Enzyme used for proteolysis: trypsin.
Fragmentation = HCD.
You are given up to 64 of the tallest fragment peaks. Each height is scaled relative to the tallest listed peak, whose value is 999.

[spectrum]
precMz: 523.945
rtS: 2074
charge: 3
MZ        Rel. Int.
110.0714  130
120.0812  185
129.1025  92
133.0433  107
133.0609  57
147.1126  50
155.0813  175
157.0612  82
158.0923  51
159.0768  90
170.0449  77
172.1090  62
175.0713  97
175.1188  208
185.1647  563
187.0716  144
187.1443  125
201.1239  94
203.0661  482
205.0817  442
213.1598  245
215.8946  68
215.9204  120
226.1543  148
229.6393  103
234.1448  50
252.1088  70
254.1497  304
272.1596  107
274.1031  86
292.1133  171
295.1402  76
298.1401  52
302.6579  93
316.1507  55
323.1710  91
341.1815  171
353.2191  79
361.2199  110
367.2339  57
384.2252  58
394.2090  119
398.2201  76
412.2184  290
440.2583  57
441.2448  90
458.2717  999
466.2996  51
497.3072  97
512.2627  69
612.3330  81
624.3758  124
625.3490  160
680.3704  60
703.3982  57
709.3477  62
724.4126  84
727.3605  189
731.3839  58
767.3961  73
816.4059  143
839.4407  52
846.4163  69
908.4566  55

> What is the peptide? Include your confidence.
FLHNLVDC[+57.0215]IPSVR
Conf.: 99%

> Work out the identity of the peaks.
- 110.0714: imm. H
- 120.0812: imm. F
- 133.0433: imm. C(cam)
- 158.0923: y1-NH3
- 172.1090: y3-H2O++
- 175.1188: y1
- 229.6393: y4++
- 361.2199: y3
- 398.2201: b3
- 440.2583: y4-H2O
- 441.2448: y4-NH3
- 458.2717: y4
- 512.2627: b4
- 625.3490: b5
- 724.4126: b6
- 731.3839: y6
- 839.4407: b7
- 846.4163: y7

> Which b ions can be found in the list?
b3, b4, b5, b6 and b7.

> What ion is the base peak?
m/z 458.2717, ion y4, the last 4 residues (PSVR), charge 1+.